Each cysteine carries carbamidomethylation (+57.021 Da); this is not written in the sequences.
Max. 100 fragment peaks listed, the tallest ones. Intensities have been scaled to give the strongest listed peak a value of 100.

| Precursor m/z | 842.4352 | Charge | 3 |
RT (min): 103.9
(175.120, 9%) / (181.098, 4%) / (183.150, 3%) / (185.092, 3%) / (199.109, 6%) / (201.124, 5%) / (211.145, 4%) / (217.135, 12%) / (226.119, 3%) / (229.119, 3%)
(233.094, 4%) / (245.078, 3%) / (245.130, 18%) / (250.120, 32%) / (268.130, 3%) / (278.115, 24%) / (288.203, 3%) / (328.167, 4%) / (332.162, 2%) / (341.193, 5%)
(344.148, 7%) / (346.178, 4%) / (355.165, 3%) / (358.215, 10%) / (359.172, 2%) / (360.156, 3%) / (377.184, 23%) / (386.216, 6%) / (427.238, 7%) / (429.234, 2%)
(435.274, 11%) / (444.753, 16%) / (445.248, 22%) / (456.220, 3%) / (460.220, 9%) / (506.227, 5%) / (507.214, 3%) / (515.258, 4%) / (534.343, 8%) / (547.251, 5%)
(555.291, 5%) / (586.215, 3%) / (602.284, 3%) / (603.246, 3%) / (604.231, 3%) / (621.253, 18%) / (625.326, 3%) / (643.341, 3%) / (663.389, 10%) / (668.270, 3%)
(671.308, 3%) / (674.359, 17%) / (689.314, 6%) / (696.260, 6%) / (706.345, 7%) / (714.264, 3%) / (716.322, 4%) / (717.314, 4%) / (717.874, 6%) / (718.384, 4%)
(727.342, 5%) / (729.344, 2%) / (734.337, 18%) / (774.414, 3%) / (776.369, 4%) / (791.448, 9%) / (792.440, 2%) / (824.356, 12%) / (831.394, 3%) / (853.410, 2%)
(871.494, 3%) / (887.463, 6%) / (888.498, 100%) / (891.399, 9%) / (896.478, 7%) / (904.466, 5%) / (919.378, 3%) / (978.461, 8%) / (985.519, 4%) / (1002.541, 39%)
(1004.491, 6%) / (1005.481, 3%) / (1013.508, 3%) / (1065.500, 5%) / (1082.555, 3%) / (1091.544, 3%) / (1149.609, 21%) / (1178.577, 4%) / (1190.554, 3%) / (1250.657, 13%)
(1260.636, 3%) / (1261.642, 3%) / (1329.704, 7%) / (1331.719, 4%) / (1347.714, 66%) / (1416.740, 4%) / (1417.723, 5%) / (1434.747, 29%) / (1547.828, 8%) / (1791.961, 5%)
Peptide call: NYVEDIPFLSPTFNPQEVFIR, 99%
Precursor mass error: +7.9 ppm
Bonds covered: 19 of 20
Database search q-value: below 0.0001
Protein's organism: Homo sapiens
Precursor neutral mass: 2524.284 Da
Ion assignments:
mz,ion
175.120,y(1)
181.098,internal PT-H2O
183.150,internal IP-CO
185.092,internal SP
199.109,internal PT
201.124,internal LS
211.145,internal IP
217.135,internal PF-CO
226.119,internal PQ
229.119,internal VE
245.078,internal ED
245.130,internal PF
250.120,a(2)
278.115,b(2)
288.203,y(2)
328.167,internal PTF-H2O
344.148,internal VED
346.178,internal PTF
355.165,internal PQE
358.215,internal IPF
359.172,b(3)-H2O
360.156,b(3)-NH3
377.184,b(3)
435.274,y(3)
444.753,y(7)^2+
445.248,internal PFLS
460.220,internal PTFN
506.227,b(4)
507.214,internal YVED
534.343,y(4)
603.246,b(5)-H2O
604.231,b(5)-NH3
621.253,b(5)
663.389,y(5)
674.359,y(11)^2+
706.345,a(6)
716.322,b(6)-H2O
717.314,b(6)-NH3
717.874,y(12)^2+
734.337,b(6)
774.414,y(13)^2+
791.448,y(6)
831.394,b(7)
888.498,y(7)
896.478,y(15)^2+
978.461,b(8)
985.519,y(8)-NH3
1002.541,y(8)
1091.544,b(9)
1149.609,y(9)
1178.577,b(10)
1250.657,y(10)
1329.704,y(11)-H2O
1347.714,y(11)
1416.740,y(12)-H2O
1417.723,y(12)-NH3
1434.747,y(12)
1547.828,y(13)
1791.961,y(15)

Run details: The sample was sourced from Homo sapiens. Protein cleavage by trypsin. Mass spectrometer Orbitrap Fusion, fragmentation HCD.